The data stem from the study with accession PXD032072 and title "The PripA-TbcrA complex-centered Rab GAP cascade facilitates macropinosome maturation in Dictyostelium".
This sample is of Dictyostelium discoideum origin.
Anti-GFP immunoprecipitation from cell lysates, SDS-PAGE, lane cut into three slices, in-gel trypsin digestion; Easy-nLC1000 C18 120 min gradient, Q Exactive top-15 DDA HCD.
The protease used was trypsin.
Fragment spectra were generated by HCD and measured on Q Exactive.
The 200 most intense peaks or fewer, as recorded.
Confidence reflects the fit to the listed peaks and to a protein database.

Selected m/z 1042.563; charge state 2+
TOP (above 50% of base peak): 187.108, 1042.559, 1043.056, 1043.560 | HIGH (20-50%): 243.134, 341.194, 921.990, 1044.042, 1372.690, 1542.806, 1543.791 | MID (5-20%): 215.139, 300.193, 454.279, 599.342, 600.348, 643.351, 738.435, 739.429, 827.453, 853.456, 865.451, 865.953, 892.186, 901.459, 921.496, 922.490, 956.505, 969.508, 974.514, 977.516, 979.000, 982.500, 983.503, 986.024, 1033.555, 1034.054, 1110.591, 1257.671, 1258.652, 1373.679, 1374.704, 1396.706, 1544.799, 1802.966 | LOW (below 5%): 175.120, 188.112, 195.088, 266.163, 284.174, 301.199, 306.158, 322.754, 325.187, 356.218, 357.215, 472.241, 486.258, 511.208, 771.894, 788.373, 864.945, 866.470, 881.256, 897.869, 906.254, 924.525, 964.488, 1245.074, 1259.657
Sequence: IELK[+58.0055]GIDFKEDGNILGHK (favoured, 75%)
Measured neutral mass: 2083.111 Da
Assigned peaks: {"195.088": "internal GH", "215.139": "a2", "243.134": "b2", "266.163": "y2-H2O", "284.174": "y2", "300.193": "internal LK[+58.0055]", "301.199": "internal LK[+58.0055] isotope", "341.194": "y3", "356.218": "b3", "357.215": "internal LK[+58.0055]G", "454.279": "y4", "472.241": "internal K[+58.0055]GID", "486.258": "internal ELK[+58.0055]G", "599.342": "b5", "600.348": "b5 isotope", "738.435": "y7", "771.894": "y14++", "827.453": "b7", "853.456": "y8", "864.945": "y15++", "921.496": "y16++", "921.990": "y16++ isotope", "922.490": "y16++ 2nd isotope", "956.505": "b8-H2O", "964.488": "y9-H2O", "969.508": "b17++", "974.514": "b8", "977.516": "y17-NH3++", "982.500": "y9", "983.503": "y9 isotope", "986.024": "y17++", "1033.555": "p-H2O++", "1034.054": "p-H2O++ isotope", "1042.559": "p++", "1043.056": "p++ isotope", "1043.560": "p++ 2nd isotope", "1110.591": "y10", "1257.671": "y11", "1372.690": "y12", "1542.806": "y14"}